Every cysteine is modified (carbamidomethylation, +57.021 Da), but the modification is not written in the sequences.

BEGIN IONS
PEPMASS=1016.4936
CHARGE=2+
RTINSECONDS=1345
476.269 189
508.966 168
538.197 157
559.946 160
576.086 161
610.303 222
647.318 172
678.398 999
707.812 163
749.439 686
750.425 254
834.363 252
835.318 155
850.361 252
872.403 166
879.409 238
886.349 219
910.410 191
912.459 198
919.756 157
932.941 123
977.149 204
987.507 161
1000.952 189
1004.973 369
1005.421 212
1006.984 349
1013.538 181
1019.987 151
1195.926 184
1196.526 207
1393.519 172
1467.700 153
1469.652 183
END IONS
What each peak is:
- b6, 678.398
- b7, 749.439
- b16-18(2+), 834.363
- y8, 879.409
- y17(2+), 910.410
- y11, 1196.526
- y14, 1467.700
Match: LVQSHLASSTENDDSTTVK
Chance of being right: 90%
Lower-ranked matches: none
Cleavages seen: 6 of 18
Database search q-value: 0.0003
Stretches of unproven order: L1-V2, Q3-H5, S9-E11, N12-K19

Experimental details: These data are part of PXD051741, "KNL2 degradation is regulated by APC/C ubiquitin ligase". Material from Arabidopsis thaliana was analysed. The study asks how the kinetochore protein KNL2 is degraded in Arabidopsis and tests the role of the APC/C ubiquitin ligase. Tagged KNL2 was affinity-purified from Arabidopsis suspension cells, and the co-purified proteins were identified by gel-based LC-MS/MS to find interaction partners, including ubiquitin-pathway proteins. Sample details: extract: IgG bead affinity purification, in-gel tryptic digest. Proteolysis: trypsin. Acquisition was done on maXis.